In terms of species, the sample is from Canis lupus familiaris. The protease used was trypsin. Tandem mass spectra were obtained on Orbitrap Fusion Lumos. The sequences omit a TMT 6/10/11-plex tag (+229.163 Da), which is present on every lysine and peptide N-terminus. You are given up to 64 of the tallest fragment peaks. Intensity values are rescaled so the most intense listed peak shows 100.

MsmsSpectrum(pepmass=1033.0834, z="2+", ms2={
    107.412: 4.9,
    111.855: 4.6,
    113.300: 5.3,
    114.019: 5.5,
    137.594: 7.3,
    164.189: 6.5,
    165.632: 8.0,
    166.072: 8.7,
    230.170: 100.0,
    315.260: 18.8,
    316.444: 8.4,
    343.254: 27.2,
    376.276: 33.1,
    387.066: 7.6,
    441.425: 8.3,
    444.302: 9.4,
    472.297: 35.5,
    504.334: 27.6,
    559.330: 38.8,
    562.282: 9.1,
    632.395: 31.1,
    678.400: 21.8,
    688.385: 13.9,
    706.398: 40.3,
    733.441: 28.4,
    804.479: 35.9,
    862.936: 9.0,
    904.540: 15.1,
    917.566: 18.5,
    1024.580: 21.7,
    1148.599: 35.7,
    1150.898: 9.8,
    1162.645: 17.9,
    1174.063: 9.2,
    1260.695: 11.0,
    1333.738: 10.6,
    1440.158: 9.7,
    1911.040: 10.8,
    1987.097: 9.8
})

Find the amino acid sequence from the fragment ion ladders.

A neutral mass of 2064.152 Da follows from the precursor at m/z 1033.0834 with charge 2+.

y ions in order from the C-terminus, measured from water plus a proton (19.018):
y1 376.276: +357.258 = K(+229.16)
y2 504.334: +128.058 = Q
y? 632.395: +128.061 = a gap, perhaps Q, or A + G
y? 733.441: +101.046 = T
y? 804.479: +71.038 = A
y? 917.566: +113.087 = L/I
y? 1260.695: +343.129 = a gap, left open
Mass difference, last y ion to MH+: 804.46 = a gap, left open

The b series is read from the N-terminus and starts from a proton (1.007):
b1 343.254: +342.247 = L/I with the terminal +229.16
b2 472.297: +129.043 = E
b3 559.330: +87.033 = S
b4 706.398: +147.068 = F
b6 904.540: +198.142 = a gap consistent with V + V
b8 1148.599: +244.059 = a gap, perhaps D + E

Between the cleavages of b 706.398 and y 1260.695, by the precursor mass: 99.07 = V
Between the cleavages of b 904.540 and y 1260.695, by the precursor mass: 99.07 = V

Combined: LESFVV{244.059}LAT{128.061}QK. These steps give only the mass of each gap. Any L could be I.

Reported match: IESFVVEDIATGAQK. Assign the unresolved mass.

Gap 244.059 -> ED (244.070)
Gap 128.061 -> GA (128.059)
The peptide's calculated mass is 2064.151 Da.

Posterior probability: 99%
Fragment matches: intact tag at 230.17; a1 at 315.26; b1 at 343.25; y1 at 376.28; a2 at 444.30; b2 at 472.30; y2 at 504.33; b3 at 559.33; y4 at 632.40; a4 at 678.40; b4-H2O at 688.39; b4 at 706.40; y5 at 733.44; y6 at 804.48; b6 at 904.54; y7 at 917.57; prec-NH3^2 at 1024.58; b8 at 1148.60; y10 at 1260.70